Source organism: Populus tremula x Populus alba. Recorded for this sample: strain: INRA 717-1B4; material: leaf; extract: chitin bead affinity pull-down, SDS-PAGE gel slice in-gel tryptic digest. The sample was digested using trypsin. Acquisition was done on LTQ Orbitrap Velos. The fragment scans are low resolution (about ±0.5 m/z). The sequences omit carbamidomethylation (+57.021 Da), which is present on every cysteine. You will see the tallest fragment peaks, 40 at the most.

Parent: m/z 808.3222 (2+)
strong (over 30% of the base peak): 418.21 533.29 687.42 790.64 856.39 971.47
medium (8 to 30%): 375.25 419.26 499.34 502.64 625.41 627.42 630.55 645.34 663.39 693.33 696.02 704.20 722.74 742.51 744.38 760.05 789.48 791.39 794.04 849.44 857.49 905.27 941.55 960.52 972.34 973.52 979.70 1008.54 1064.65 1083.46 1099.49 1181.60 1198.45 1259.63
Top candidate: EINCQDYCDPSSK
Reliability: confident
Modifications: only the fixed ones | Formula: C64H98N18O27S2 | Calculated monoisotopic mass: 1614.6290 Da | Error: +0.5 ppm | Intensity explained: 51% | Bond coverage: 8 of 12 | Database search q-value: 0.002
Matched peaks: y4 at 418.21, y4 M+1 at 419.26, y5 at 533.29, y10 2+ at 630.55, b5 at 645.34, y11 2+ at 687.42, y6 at 693.33, y7 at 856.39, y8 at 971.47, y8 M+1 at 972.34, b8 at 1083.46, y9 at 1099.49, b9 at 1198.45, y10 at 1259.63